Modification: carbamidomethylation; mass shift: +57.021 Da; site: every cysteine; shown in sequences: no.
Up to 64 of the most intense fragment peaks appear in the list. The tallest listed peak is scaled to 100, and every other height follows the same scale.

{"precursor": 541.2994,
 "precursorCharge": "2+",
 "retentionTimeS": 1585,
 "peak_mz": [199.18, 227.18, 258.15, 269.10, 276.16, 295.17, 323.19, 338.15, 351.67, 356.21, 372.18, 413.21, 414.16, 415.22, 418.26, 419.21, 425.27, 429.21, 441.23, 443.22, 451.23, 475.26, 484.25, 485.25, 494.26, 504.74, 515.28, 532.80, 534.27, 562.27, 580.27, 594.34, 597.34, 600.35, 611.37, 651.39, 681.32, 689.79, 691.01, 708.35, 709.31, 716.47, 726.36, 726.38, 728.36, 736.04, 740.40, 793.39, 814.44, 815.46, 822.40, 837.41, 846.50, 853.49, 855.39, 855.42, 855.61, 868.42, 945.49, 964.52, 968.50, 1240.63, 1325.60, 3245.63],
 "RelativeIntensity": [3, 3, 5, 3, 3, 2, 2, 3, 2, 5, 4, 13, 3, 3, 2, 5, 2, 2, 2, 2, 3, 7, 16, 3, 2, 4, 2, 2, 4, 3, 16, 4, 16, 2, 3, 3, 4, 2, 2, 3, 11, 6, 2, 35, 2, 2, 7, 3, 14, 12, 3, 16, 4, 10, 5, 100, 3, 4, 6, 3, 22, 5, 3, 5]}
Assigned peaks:
- y2 +EK, 276.16
- y3 +H, 413.21
- y4 +A, 484.25
- y5 +L, 597.34
- y6 +E, 726.38
- y7 +E, 855.42
- y8 +I, 968.50
- b2 +LI, 227.18
- y2-H2O, 258.15
- y7-H2O, 837.41
- y7-H2O²⁺, 419.21
- a2, 199.18
- int(AHE), 338.15
- int(IEE), 372.18
- int(EELA), 443.22
- int(ELAH), 451.23
Peptide call: LIEELAHEK - near certain
Mods: none
Chemical formula: C48H80N12O16
Calculated mass: 1080.5815 Da
Precursor mass error: +2.5 ppm
Explained intensity: 55%
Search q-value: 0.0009
Measured neutral mass: 1080.584 Da
Order taken from the database: E8-K9

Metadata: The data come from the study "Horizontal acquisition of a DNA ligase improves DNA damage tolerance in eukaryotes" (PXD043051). Sample source (organism): Adineta vaga. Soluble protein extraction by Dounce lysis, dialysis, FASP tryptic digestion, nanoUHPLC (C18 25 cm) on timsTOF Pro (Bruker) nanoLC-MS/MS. Proteins were digested with trypsin. Mass spectrometer: timsTOF Pro.